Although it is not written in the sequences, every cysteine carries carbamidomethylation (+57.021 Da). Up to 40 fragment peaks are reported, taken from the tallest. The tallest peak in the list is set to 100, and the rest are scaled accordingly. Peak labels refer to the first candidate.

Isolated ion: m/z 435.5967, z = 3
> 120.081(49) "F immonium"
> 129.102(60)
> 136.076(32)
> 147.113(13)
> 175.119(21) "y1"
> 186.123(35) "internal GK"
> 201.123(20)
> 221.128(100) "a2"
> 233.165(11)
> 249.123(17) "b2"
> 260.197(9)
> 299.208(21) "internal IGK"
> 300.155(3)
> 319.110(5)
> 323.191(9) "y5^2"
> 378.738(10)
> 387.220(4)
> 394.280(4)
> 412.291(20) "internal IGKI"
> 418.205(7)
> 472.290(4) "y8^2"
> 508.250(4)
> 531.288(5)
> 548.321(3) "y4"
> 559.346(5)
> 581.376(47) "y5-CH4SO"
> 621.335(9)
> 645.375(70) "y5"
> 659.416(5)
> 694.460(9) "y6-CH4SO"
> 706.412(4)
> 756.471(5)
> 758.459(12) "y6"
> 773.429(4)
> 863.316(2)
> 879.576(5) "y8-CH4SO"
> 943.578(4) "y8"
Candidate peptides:
1. TFIGKIPIM(ox)LR | very high, 99%
Molecular formula: C61H105N15O14S
Bonds covered: 6 of 10
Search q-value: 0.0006
Source protein: DNA-directed RNA polymerase II subunit RPB2 (POLR2B, P30876)
Location: 147-157
Precursor neutral mass: 1303.768 Da
Order not fixed by the main ion series: T1-F2, G4-K5, I8-L10

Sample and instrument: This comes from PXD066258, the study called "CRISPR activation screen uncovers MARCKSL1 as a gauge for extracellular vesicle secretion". Sample species: Homo sapiens. For digestion, trypsin was used. Fragmentation: HCD.